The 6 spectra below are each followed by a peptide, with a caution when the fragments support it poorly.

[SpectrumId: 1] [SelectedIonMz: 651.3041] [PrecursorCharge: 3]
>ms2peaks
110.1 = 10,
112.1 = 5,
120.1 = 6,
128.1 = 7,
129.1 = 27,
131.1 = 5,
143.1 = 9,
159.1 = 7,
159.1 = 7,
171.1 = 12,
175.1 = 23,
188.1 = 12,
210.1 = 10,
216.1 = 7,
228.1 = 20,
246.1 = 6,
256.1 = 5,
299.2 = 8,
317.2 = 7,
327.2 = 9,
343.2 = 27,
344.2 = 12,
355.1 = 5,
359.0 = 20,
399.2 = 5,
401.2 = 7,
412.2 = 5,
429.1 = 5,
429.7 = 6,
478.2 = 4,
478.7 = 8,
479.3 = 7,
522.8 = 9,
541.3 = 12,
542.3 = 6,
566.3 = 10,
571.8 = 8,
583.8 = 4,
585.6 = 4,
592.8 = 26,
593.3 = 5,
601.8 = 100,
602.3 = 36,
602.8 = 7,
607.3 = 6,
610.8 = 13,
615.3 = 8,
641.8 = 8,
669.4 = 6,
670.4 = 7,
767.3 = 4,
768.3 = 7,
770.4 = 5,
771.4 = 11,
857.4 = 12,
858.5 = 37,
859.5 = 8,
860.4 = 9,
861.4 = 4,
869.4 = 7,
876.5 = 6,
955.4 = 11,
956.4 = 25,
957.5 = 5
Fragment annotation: -
Peptide call: no confident match

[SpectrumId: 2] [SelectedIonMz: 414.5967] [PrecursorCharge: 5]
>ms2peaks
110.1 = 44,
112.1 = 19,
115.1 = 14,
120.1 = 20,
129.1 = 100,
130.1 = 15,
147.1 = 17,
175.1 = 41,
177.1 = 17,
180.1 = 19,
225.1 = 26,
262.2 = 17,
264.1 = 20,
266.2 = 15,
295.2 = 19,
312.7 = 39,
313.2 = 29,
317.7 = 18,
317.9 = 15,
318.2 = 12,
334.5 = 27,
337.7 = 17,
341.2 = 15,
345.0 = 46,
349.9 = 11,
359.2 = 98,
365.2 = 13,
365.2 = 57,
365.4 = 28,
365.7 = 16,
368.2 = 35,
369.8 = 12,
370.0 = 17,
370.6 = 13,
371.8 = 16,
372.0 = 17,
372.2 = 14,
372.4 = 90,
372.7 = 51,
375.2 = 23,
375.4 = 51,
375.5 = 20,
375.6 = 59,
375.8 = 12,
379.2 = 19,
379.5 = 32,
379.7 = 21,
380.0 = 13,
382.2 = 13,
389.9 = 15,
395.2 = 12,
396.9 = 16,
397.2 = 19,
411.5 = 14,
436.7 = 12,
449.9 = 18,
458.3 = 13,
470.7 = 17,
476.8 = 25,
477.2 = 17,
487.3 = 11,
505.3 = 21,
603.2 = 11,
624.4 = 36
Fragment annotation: -
Peptide call: not identified

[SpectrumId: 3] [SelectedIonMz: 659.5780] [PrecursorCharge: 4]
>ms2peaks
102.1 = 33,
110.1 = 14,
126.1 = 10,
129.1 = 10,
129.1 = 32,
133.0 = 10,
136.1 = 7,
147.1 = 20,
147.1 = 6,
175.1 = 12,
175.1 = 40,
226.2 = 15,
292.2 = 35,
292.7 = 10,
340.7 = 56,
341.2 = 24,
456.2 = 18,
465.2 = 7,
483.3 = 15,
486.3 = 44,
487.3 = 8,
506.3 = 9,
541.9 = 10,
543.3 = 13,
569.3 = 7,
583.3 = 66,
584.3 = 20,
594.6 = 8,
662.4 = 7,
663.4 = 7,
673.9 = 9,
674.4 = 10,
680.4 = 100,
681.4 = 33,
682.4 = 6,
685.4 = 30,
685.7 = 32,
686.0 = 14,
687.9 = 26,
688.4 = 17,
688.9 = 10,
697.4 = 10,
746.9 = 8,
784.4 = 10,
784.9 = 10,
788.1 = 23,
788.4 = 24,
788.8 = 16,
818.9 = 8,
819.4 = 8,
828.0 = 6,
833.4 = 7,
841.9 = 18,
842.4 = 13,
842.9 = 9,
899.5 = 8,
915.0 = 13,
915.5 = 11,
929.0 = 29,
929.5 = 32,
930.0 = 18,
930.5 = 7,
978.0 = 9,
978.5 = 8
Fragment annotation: -
Peptide call: unidentified

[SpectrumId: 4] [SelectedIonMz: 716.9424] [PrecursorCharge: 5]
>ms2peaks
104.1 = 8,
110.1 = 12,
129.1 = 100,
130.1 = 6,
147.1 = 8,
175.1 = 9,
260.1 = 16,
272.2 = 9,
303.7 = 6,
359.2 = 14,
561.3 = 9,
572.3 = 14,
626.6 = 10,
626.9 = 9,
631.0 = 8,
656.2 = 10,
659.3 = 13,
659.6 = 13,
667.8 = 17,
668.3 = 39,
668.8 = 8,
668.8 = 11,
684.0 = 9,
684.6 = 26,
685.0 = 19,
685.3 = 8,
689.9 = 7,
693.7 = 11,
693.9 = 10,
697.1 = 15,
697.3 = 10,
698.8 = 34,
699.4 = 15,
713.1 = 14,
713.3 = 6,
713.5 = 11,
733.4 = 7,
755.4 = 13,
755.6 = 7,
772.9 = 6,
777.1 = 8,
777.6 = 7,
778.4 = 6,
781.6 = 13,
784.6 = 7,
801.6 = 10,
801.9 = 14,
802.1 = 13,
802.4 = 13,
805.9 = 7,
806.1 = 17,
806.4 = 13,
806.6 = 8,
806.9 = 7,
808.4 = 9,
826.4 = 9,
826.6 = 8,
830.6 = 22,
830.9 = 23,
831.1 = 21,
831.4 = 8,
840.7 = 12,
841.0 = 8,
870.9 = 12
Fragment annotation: -
Peptide call: unknown

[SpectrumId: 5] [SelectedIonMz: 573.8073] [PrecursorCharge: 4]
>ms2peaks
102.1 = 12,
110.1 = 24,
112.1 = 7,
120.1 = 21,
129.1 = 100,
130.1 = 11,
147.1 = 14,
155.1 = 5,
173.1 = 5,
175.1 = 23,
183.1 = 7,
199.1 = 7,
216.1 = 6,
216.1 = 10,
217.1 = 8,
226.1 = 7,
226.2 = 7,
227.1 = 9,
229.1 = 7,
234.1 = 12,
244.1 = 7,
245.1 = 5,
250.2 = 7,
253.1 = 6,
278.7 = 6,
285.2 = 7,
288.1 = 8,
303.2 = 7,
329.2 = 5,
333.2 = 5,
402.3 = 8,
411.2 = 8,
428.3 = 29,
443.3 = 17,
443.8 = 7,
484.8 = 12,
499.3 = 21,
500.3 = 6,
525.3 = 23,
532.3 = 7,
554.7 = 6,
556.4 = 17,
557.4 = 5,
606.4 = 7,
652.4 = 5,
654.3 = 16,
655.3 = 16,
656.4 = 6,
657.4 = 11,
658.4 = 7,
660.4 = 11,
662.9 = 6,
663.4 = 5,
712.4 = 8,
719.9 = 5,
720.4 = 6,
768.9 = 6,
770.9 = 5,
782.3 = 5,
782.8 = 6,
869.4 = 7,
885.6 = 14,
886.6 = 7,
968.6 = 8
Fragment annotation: -
Peptide call: unidentified

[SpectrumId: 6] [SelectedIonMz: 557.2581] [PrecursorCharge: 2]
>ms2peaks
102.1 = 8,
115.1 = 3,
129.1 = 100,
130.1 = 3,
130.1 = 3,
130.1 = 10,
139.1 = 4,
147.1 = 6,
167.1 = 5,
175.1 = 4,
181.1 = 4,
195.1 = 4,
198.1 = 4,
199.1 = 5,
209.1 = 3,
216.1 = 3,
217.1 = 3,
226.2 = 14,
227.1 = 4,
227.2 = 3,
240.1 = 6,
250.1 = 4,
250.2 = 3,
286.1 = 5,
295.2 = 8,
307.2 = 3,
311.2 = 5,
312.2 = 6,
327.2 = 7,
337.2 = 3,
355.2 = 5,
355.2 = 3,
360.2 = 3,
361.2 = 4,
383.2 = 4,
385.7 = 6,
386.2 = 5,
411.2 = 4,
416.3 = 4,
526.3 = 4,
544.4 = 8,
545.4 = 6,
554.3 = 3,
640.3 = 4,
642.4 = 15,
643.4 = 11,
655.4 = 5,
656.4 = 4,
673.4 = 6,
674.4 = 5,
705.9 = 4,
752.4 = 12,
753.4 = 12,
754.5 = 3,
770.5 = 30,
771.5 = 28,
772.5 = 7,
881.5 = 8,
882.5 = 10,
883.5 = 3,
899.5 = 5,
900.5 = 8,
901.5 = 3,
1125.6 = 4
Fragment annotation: -
Peptide call: unassigned

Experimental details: The biological material was derived from Homo sapiens. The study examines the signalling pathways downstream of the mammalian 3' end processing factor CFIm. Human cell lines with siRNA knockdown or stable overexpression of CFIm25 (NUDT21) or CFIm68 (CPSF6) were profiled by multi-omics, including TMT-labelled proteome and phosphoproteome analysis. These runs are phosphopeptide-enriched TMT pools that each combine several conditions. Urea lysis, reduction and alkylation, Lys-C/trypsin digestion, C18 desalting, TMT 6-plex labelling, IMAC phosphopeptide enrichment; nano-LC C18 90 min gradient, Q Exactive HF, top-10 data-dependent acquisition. The mass spectrometer was Q Exactive HF. Fragment m/z values are accurate only to about 0.5.